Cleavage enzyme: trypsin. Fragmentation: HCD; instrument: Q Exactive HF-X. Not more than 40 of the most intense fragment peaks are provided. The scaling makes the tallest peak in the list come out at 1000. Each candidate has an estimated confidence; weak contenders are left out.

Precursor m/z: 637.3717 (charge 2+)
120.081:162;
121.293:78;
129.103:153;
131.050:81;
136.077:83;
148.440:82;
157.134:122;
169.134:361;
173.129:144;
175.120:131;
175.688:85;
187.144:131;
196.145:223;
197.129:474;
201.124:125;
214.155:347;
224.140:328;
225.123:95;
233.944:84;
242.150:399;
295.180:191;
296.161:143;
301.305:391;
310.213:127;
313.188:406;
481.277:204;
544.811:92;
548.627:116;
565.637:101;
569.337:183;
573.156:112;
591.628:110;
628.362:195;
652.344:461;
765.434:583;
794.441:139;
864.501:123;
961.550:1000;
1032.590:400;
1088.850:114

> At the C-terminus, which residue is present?
Arginine, written R.

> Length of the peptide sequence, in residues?
It has 12 residues.

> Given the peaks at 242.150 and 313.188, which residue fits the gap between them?
The two peaks differ by 71.038; this matches alanine (A), residue mass 71.037.

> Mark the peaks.
ion	m/z
y1 +R	175.120
y6	652.344
y7 +L	765.434
y8 +V	864.501
y9 +P	961.550
y9++	481.277
y10 +A	1032.590
b2 +QL	242.150
b3 +A	313.188
b2-H2O	224.140
b2-NH3	225.123
b3-H2O	295.180
b3-NH3	296.161
a2	214.155
parent-H2O++	628.362
internal PV-CO	169.134
internal PV	197.129
internal PVL	310.213
imm. Y	136.077

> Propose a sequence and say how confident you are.
QLAPVLGYLGSR (99%)

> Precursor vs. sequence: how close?
Calc. m/z 637.3668, error +7.7 ppm.